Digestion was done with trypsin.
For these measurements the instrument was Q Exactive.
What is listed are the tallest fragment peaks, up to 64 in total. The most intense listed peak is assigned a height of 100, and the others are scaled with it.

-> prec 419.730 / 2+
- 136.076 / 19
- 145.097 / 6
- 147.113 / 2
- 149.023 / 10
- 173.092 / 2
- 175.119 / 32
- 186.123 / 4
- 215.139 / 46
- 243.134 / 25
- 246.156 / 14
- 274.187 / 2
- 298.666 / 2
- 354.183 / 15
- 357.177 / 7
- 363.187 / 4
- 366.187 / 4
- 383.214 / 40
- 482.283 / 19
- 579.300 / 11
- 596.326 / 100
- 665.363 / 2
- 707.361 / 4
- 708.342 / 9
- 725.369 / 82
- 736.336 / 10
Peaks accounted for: y1 175.119 | a2 215.139 | b2 243.134 | y2 246.156 | y5²⁺ 298.666 | y6-H2O²⁺ 354.183 | b3 357.177 | y6²⁺ 363.187 | y3-NH3 366.187 | y3 383.214 | y4 482.283 | y5-NH3 579.300 | y5 596.326 | y6-H2O 707.361 | y6-NH3 708.342 | y6 725.369
First choice: IENVHAR (0.99)
Chemical formula: C35H59N13O11; Monoisotopic mass: 837.4457 Da; Backbone bonds with an ion: 6 of 6; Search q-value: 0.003; Observed mass: 837.445 Da; Order not shown by the fragments: none